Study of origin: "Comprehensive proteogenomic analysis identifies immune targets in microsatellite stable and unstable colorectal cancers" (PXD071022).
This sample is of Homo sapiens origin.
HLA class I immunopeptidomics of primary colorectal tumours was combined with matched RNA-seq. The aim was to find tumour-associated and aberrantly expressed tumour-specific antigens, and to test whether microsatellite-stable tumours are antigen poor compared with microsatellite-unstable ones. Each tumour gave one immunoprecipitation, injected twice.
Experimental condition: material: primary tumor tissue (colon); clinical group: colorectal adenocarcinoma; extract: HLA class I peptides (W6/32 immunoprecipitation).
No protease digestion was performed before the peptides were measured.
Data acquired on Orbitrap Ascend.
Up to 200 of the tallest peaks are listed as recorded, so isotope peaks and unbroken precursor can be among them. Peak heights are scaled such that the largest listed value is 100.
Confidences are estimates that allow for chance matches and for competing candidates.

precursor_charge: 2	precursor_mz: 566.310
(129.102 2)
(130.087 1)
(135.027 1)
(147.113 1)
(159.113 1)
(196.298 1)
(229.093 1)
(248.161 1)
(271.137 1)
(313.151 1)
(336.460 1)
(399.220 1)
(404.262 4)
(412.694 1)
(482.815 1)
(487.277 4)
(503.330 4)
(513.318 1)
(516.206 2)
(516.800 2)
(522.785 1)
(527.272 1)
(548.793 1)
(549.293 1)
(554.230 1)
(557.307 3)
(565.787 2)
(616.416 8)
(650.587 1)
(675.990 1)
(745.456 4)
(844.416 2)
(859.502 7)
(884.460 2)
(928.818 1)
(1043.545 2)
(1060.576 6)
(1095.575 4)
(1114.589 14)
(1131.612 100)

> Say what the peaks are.
147.113 (y1 +K); 248.161 (y2 +T); 404.262 (y3 +R); 503.330 (y4 +V); 616.416 (y5 +L); 745.456 (y6 +E); 859.502 (y7 +N); 487.277 (y8++ +N); 1060.576 (y9 +S); 516.206 (b5); 884.460 (b8 +LVR); 129.102 (y1-H2O); 130.087 (y1-NH3); 1043.545 (y9-NH3); 557.307 (precursor-H2O++); 1131.612 (precursor)

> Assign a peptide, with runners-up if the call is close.
ASNNELVRTK
Match probability: 99%

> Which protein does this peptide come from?
Small ribosomal subunit protein eS8 (RPS8, P62241), residues 85 to 94.

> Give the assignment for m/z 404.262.
The ion observed at m/z 404.262 is y3. It represents the last 3 residues (RTK), charge 1+.